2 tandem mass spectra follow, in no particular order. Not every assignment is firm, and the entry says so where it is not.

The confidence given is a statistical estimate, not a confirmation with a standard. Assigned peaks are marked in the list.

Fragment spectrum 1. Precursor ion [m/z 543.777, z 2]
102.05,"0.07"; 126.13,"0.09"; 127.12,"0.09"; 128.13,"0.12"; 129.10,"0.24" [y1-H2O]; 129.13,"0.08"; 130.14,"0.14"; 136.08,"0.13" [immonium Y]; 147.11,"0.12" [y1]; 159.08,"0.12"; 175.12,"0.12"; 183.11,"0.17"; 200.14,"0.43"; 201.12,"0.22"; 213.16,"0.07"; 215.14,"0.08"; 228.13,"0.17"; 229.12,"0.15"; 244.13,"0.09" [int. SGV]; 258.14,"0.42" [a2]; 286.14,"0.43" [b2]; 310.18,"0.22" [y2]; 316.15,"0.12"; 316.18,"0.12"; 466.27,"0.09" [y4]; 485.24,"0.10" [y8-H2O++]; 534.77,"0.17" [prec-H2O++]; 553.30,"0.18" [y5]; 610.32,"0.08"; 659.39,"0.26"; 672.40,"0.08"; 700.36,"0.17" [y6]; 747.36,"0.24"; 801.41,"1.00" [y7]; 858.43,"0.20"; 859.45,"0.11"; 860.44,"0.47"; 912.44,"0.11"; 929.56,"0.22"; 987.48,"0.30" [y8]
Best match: VE[+57.0215]TFSGVYK
Certainty: 75%
Alternative assignments: none of these 25%
Precursor neutral mass: 1085.539 Da

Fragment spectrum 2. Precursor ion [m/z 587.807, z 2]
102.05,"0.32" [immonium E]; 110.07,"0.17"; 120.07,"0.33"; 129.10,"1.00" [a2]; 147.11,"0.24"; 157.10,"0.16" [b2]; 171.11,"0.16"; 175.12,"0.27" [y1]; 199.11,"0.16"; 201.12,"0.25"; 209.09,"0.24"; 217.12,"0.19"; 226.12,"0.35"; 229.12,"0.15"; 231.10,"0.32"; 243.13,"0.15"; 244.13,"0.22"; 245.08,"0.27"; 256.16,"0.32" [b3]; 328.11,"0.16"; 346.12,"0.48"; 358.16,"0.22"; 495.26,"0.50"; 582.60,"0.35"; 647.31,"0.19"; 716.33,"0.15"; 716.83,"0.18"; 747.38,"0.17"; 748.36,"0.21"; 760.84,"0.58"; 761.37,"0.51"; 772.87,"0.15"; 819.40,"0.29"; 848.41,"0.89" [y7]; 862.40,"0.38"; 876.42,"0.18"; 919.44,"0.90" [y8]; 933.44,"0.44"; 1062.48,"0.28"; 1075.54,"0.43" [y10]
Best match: VGVASSE[+57.0215]ELAR
Certainty: 35%
Alternative assignments: VGVASSEE[+57.0215]LAR 35%; none of these 30%
Precursor neutral mass: 1173.599 Da

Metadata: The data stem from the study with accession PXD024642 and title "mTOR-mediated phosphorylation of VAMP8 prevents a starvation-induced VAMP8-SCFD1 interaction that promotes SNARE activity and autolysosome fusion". The sample was taken from Homo sapiens. The study asks how mTORC1 regulates autophagosome-lysosome fusion through phosphorylation of the SNARE protein VAMP8. Tandem affinity purification of tagged VAMP8 from a stable human cell line followed by LC-MS/MS was used to identify VAMP8 interactors, leading to SCFD1. Only one run is deposited. ZZ-VAMP8-Flag tandem affinity purification (IgG beads, TEV cleavage, Flag beads) from HEK293T; in-gel or filter-aided trypsin digestion, C18 desalting; Easy-nLC 1000 C18 nanoLC, LTQ Orbitrap ETD, HCD MS/MS. Protease used: trypsin. Fragmentation was carried out by HCD, with LTQ Orbitrap as the instrument.